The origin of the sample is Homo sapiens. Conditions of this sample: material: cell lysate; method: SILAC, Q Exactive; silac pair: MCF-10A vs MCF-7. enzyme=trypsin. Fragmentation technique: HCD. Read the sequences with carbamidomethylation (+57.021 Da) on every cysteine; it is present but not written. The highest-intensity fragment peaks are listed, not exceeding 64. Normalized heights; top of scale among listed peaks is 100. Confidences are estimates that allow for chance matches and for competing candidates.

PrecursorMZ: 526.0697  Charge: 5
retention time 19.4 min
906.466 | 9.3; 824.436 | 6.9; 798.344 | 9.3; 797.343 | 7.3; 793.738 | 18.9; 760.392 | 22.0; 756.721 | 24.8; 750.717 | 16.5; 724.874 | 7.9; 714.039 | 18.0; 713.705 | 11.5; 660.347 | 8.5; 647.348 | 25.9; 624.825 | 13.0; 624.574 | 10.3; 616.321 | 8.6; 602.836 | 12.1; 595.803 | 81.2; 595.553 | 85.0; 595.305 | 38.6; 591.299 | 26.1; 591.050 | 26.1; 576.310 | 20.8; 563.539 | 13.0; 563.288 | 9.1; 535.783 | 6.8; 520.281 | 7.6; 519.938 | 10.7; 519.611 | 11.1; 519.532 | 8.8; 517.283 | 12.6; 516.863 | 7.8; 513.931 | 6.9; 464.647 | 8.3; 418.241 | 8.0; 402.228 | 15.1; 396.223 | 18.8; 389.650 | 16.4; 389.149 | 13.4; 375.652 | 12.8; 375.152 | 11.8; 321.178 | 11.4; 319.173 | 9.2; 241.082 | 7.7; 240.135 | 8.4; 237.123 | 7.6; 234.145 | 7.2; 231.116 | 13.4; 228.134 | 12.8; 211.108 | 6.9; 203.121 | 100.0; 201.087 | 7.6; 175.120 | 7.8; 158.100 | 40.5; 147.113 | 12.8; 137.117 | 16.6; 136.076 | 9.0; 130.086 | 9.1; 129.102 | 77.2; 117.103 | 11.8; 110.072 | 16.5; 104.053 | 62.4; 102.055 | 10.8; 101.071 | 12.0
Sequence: MVQEAEKYKAEDEKQRDKVSSK
Probability: 99%
Chemical formula: C110H184N32O40S | Theoretical neutral mass: 2625.3068 Da | Share of listed intensity explained: 38% | Backbone bonds with an ion: 11 of 21 | Neutral mass: 2625.312 Da
Fragment ions: 147.11 y1; 234.15 y2; 321.18 y3; 602.84 y10^2; 402.23 y10^3; 660.35 y11^2; 724.87 y12^2; 760.39 y13^2; 824.44 y14^2; 713.71 y18^3; 756.72 y19^3; 231.12 b2; 129.10 y1-18; 130.09 y1-17; 203.12 a2; 101.07 imm(Q); 102.06 imm(E); 104.05 imm(M); 136.08 imm(Y); 714.04 y18^3+i